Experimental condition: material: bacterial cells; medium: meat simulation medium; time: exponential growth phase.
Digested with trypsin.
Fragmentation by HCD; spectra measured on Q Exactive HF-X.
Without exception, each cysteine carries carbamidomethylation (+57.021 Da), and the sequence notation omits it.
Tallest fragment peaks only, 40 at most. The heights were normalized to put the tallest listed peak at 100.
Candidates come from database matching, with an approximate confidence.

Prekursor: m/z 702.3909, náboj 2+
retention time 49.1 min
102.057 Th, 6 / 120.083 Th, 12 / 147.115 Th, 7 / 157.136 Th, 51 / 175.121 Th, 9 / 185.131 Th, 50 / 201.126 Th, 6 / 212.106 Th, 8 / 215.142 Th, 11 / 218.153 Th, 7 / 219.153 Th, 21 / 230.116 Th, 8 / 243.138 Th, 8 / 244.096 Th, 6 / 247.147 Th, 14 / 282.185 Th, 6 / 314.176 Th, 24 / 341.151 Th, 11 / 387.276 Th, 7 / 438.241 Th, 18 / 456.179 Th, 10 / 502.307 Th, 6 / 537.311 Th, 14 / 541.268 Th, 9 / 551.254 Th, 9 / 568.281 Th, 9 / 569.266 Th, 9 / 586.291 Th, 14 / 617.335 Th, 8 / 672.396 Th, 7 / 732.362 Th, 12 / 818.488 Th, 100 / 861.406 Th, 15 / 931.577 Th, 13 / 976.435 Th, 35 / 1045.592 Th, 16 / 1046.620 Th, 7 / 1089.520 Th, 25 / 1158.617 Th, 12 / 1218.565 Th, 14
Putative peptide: AGTENLPAIVGYAK
Conf.: 99%
Other candidates: n/a
PTMs: none
Molecular formula: C63H102N16O20
Calculated monoisotopic mass: 1402.7456 Da
Matched intensity: 39%
Bonds covered: 7 of 13
Precursor neutral mass: 1402.767 Da
Residues the ladder does not order: A1-T3, E4-N5, P7-I9, G11-Y12
Peak labels:
102.057 Th, 6 imm(E) / 120.083 Th, 12 unassigned / 147.115 Th, 7 y1 / 157.136 Th, 51 unassigned / 175.121 Th, 9 unassigned / 185.131 Th, 50 unassigned / 201.126 Th, 6 y2-NH3 / 212.106 Th, 8 b3-H2O / 215.142 Th, 11 unassigned / 218.153 Th, 7 y2 / 219.153 Th, 21 unassigned / 230.116 Th, 8 b3 / 243.138 Th, 8 unassigned / 244.096 Th, 6 unassigned / 247.147 Th, 14 unassigned / 282.185 Th, 6 internal LPA / 314.176 Th, 24 unassigned / 341.151 Th, 11 b4-H2O / 387.276 Th, 7 unassigned / 438.241 Th, 18 y4 / 456.179 Th, 10 b5-NH3 / 502.307 Th, 6 unassigned / 537.311 Th, 14 y5 / 541.268 Th, 9 unassigned / 551.254 Th, 9 unassigned / 568.281 Th, 9 b6-H2O / 569.266 Th, 9 b6-NH3 / 586.291 Th, 14 b6 / 617.335 Th, 8 unassigned / 672.396 Th, 7 unassigned / 732.362 Th, 12 unassigned / 818.488 Th, 100 y8 / 861.406 Th, 15 unassigned / 931.577 Th, 13 y9 / 976.435 Th, 35 unassigned / 1045.592 Th, 16 unassigned / 1046.620 Th, 7 unassigned / 1089.520 Th, 25 unassigned / 1158.617 Th, 12 unassigned / 1218.565 Th, 14 unassigned
Another precursor seems to contribute: ALELDEDDDVLR, charge 2, m/z 701.85; its peaks: y1 175.12, b2 185.13, b3 314.18, y3 387.28, y4 502.31, y5 617.34, y6 732.36, y7 861.41, y8 976.44, y9 1089.52, y10 1218.57